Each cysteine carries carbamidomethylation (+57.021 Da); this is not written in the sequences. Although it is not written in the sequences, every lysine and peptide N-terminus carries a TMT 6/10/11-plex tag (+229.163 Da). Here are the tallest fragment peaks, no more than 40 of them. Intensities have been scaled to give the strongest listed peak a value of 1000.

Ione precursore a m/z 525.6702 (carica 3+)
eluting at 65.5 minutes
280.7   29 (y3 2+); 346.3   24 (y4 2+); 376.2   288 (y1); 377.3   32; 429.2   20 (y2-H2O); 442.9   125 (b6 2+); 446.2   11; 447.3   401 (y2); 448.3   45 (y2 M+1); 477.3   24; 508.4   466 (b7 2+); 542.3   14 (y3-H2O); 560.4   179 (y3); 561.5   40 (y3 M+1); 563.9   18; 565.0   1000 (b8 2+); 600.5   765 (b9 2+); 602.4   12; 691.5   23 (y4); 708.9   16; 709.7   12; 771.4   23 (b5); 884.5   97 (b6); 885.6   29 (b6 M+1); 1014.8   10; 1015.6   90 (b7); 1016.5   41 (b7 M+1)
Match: VTLLDLMIAK [99%]
Formula: C67[13C]8H133N13[15N]2O18S
Error: +0.3 ppm
Explained intensity: 96%
Cleavages seen: 5 of 9
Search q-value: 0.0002
Source protein: Ataxin-10 (ATXN10, Q9UBB4)
Position in protein: 244-253
Protein's organism: Homo sapiens
Observed mass: 1573.989 Da

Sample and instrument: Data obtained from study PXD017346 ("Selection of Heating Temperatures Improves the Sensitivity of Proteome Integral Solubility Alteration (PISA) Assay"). Species: Homo sapiens. The proteins had been digested by trypsin. Mass spectrometer Orbitrap Fusion, fragmentation CID. Expect fragment mass errors of up to 0.5 m/z.